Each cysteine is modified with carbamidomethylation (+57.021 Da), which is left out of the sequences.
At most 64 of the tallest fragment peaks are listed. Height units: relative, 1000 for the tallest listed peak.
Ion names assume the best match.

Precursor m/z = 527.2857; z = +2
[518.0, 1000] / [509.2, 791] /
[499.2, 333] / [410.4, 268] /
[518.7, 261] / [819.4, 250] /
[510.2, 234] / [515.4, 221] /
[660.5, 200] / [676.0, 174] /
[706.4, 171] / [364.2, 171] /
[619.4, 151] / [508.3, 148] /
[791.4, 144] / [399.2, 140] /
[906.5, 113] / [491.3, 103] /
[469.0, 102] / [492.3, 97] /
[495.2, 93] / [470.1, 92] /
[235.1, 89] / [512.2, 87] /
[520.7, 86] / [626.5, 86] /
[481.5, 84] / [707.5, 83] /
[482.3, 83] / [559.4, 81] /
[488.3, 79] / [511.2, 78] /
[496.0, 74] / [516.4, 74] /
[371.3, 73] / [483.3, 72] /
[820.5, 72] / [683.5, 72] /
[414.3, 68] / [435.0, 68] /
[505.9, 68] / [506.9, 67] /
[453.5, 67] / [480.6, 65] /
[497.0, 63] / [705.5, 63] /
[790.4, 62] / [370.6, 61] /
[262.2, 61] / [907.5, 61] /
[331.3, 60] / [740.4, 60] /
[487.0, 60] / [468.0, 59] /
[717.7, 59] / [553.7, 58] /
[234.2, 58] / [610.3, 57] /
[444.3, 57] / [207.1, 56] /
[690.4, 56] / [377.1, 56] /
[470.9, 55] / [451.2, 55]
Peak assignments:
* 331.3 = y3
* 444.3 = y4
* 559.4 = y5
* 706.4 = y6
* 819.4 = y7
* 410.4 = y7++
* 906.5 = y8
* 235.1 = b2
* 495.2 = b4
* 610.3 = b5
* 907.5 = b8
* 207.1 = a2
* 518.0 = precursor-H2O++
* 707.5 = y6 isotope
* 820.5 = y7 isotope
Best match: FSLM[+15.9949]DLLAK
Estimated confidence: high, 99%
Theoretical neutral mass: 1052.5576 Da; Precursor error: -0.7 ppm; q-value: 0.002; Protein match: non-specific serine/threonine protein kinase (CGI_10007692, K1P7T4); Organism: Magallana gigas; Measured neutral mass: 1052.557 Da

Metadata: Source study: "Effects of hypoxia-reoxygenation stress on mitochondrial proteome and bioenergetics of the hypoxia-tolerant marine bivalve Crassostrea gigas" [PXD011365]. Origin (species): Magallana gigas. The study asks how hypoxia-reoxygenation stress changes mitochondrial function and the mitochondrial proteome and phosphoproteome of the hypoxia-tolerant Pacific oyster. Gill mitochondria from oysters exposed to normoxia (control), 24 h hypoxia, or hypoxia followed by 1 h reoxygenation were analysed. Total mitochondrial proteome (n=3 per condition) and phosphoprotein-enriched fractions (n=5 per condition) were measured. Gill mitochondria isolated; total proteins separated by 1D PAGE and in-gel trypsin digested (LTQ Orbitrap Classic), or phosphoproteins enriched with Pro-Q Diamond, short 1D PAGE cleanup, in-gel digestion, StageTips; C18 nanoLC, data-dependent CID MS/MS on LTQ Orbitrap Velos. The sample: material: gill mitochondria; extract: phosphoprotein-enriched mitochondrial proteins. Proteolytic enzyme: trypsin. The peptide ions were fragmented by CID. Expect fragment mass errors of up to 0.5 m/z.